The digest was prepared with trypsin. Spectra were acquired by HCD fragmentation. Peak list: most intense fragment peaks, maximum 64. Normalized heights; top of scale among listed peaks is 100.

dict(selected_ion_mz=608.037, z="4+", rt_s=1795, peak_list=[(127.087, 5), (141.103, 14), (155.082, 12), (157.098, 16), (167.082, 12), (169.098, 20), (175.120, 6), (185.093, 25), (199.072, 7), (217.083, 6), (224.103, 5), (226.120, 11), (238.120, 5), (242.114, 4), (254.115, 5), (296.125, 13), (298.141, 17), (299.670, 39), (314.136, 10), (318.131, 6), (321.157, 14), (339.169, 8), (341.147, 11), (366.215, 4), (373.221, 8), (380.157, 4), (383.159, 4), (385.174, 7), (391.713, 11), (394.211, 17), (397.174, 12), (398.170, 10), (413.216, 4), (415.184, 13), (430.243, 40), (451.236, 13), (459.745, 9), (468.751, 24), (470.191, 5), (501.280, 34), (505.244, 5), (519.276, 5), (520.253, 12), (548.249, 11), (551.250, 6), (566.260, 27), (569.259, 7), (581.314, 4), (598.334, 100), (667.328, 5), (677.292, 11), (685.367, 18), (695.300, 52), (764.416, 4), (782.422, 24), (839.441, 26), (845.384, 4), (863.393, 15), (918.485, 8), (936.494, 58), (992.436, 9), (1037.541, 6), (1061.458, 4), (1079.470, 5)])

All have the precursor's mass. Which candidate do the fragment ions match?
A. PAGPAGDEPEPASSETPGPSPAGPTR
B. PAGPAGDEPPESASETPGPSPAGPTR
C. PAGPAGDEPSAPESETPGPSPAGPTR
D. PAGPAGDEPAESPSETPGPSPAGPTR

PAGPAGDEPAESPSETPGPSPAGPTR, candidate D. Tally of matched b and y ions: 20 for A, 20 for B, 20 for C and 23 for D.

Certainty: secure
Peak identities: 127.087 [int(GP-CO)] | 141.103 [a2] | 155.082 [int(GP)] | 157.098 [int(SP-CO)] | 167.082 [int(SP-H2O)] | 169.098 [b2] | 175.120 [y1] | 185.093 [int(SP)] | 199.072 [int(ES-H2O)] | 217.083 [int(ES)] | 224.103 [int(GPS-H2O)] | 226.120 [b3] | 242.114 [int(GPS)] | 296.125 [int(ESP-H2O)] | 298.141 [int(EPA)] | 299.670 [y6²⁺] | 314.136 [int(ESP)] | 318.131 [int(SET)] | 339.169 [int(PGPS)] | 341.147 [int(PAGD)] | 366.215 [a5] | 373.221 [y3] | 385.174 [int(PAES)] | 391.713 [y8²⁺] | 394.211 [b5] | 413.216 [y4-NH3] | 415.184 [int(PSET)] | 430.243 [y4] | 451.236 [b6] | 459.745 [y10-H2O²⁺] | 468.751 [y10²⁺] | 470.191 [int(PAGDE)] | 501.280 [y5] | 519.276 [y11²⁺] | 548.249 [b7-H2O] | 566.260 [b7] | 569.259 [int(PAESPS)] | 598.334 [y6] | 667.328 [y14-NH3²⁺] | 677.292 [b8-H2O] | 685.367 [y7] | 695.300 [b8] | 764.416 [y8-H2O] | 782.422 [y8] | 839.441 [y9] | 845.384 [b10-H2O] | 863.393 [b10] | 918.485 [y10-H2O] | 936.494 [y10] | 992.436 [b11] | 1037.541 [y11] | 1061.458 [b12-H2O] | 1079.470 [b12]